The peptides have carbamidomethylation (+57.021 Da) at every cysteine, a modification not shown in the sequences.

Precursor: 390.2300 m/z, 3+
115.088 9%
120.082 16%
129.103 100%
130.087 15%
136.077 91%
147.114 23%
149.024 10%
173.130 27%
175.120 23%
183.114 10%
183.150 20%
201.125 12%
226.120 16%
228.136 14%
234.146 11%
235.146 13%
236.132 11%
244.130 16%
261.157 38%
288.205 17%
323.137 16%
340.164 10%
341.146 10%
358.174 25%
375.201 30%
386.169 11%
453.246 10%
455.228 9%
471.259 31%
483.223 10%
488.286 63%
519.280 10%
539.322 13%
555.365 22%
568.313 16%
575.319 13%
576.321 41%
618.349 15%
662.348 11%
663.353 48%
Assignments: 147.114 (y1 +K) | 261.157 (y2 +N) | 375.201 (y3 +N) | 488.286 (y4 +L) | 471.259 (b4) | 236.132 (b4++) | 568.313 (b5 +P) | 129.103 (y1-H2O) | 130.087 (y1-NH3) | 244.130 (y2-NH3) | 358.174 (y3-NH3) | 453.246 (b4-H2O) | 455.228 (int KNDP)
Top candidate: IKNDPILNNK (0.99)
Modified residues: none
Formula: C51H89N15O16
Share of listed intensity explained: 43%
Bond coverage: 6 of 9
Protein match: Protein channel (TOM70, Q59LZ5)
Location: 609-618
Protein's organism: Candida albicans
Measured neutral mass: 1167.668 Da
Order not fixed by the main ion series: I1-D4

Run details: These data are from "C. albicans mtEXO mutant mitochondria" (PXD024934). The material is from Candida albicans. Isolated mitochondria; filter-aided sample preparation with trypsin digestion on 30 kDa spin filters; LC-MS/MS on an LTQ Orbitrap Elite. Experimental condition: material: isolated mitochondria; extract: FASP trypsin digest. Proteins were proteolysed with trypsin. Note that the data were acquired on LTQ Orbitrap Elite with HCD fragmentation.